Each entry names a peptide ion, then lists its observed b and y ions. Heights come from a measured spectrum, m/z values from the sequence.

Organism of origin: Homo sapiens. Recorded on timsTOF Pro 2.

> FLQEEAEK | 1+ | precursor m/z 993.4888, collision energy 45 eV
347.193 670 y3
389.218 536 b3
476.235 391 y4
605.278 246 y5
647.304 999 b5
718.341 262 b6
733.336 575 y6
846.420 223 y7
847.383 396 b7

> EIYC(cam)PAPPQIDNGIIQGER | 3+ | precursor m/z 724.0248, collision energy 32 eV
243.134 440 b2
406.197 597 b3
489.242 358 y4
557.796 496 y10^2+
566.228 310 b4
602.326 626 y5
663.281 529 b5
670.352 999 y12^2+
715.410 358 y6
718.878 630 y13^2+
734.318 779 b6
754.397 432 y14^2+
772.431 220 y7
802.923 500 y15^2+
831.371 246 b7
882.939 451 y16^2+
886.474 160 y8
928.423 552 b8
1001.501 388 y9
1056.482 175 b9
1114.585 194 y10
1169.566 324 b10
1284.593 343 b11
1339.696 246 y12

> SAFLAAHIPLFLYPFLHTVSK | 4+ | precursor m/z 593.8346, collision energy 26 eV
306.145 47 b3
454.753 549 b9^2+
464.766 609 y8^2+
546.298 785 y9^2+
561.303 416 b6
571.320 849 y5
584.829 699 b11^2+
602.840 785 y10^2+
676.374 759 y11^2+
684.404 446 y6
698.362 382 b7
732.916 673 y12^2+
781.443 733 y13^2+
811.446 223 b8
831.472 356 y7
837.984 724 y14^2+
928.525 999 y8
1021.583 176 b10
1091.588 600 y9
1107.627 463 y19^2+

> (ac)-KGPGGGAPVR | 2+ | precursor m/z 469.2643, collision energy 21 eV
325.187 288 b3
382.208 473 b4
439.230 172 b5
442.277 196 y4
496.251 239 b6
499.299 190 y5
556.320 999 y6
567.289 19 b7
763.410 281 b9

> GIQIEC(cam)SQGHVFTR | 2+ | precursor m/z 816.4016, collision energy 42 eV
299.171 719 b3
423.235 549 y3
522.303 434 y4
659.362 280 y5
701.329 357 b6
716.384 999 y6
844.442 478 y7
931.474 461 y8
1091.505 560 y9
1110.500 126 b10
1209.568 417 b11
1220.548 615 y10

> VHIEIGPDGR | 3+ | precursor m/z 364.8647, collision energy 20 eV
222.614 515 y4^2+
232.140 604 y2
237.135 378 b2
347.167 570 y3
350.219 601 b3
431.227 227 b8^2+
444.220 639 y4
479.261 999 b4
497.259 227 y9^2+
501.242 587 y5
592.345 508 b5
614.326 285 y6
649.367 546 b6
743.368 268 y7

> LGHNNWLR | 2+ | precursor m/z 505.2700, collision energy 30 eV
474.282 719 y3
536.258 876 b5
588.325 999 y4
702.368 438 y5
896.449 575 y7

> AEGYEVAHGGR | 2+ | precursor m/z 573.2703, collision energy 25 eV
258.108 916 b3
497.258 999 y5
550.214 327 b5
596.326 761 y6
649.283 547 b6
720.320 648 b7
725.369 553 y7
945.454 369 y9

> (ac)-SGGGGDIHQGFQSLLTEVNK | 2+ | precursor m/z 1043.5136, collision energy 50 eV
261.156 851 y2
360.224 539 y3
489.267 687 y4
590.314 951 y5
703.398 793 y6
816.483 280 y7
903.515 772 y8
1031.573 280 y9
1055.454 476 b11
1178.642 285 y10
1235.663 999 y11
1363.722 666 y12
1383.629 122 b14
1496.713 354 b15
1613.865 296 y14

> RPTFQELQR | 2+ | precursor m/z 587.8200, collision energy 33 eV
355.209 500 b3
416.262 735 y3
630.336 389 b5
673.363 691 y5
759.378 999 b6
820.431 691 y6
872.462 852 b7
921.479 757 y7
1000.521 514 b8
1018.532 646 y8

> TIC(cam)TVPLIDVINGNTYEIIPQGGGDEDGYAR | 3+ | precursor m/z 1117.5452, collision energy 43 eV
466.241 264 y4
476.217 181 b4
575.286 387 b5
581.268 391 y5
611.260 999 y12^2+
667.802 615 y13^2+
785.423 286 b7
898.507 261 b8
939.380 232 y9
996.402 239 y10
1006.453 452 y19^2+
1013.534 358 b9
1112.602 243 b10
1120.017 43 y21^2+
1124.460 152 y11
1221.513 539 y12
1283.606 271 y24^2+
1334.597 72 y13
1388.675 271 y26^2+
1438.209 315 y27^2+
1576.724 33 y15

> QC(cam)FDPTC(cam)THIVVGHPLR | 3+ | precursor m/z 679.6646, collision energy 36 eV
385.256 779 y3
551.192 301 b4
579.336 500 y5
644.851 948 y11^2+
678.405 463 y6
695.375 683 y12^2+
743.901 800 y13^2+
777.473 147 y7
874.949 999 y15^2+
890.557 691 y8
1027.616 206 y9
1128.664 382 y10
1288.694 617 y11

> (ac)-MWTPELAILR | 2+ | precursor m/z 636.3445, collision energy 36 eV
360.138 277 b2
401.287 298 y3
585.408 290 y5
714.451 197 y6
811.504 999 y7

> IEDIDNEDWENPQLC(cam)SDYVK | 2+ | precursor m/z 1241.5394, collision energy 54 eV
243.134 433 b2
358.161 699 b3
409.245 664 y3
471.245 814 b4
524.271 543 y4
586.272 462 b5
611.304 185 y5
700.315 427 b6
771.334 699 y6
829.357 491 b7
884.418 421 y7
944.384 595 b8
1012.477 439 y8
1109.530 999 y9
1223.573 433 y10
1352.615 64 y11
1538.694 393 y12
1653.721 185 y13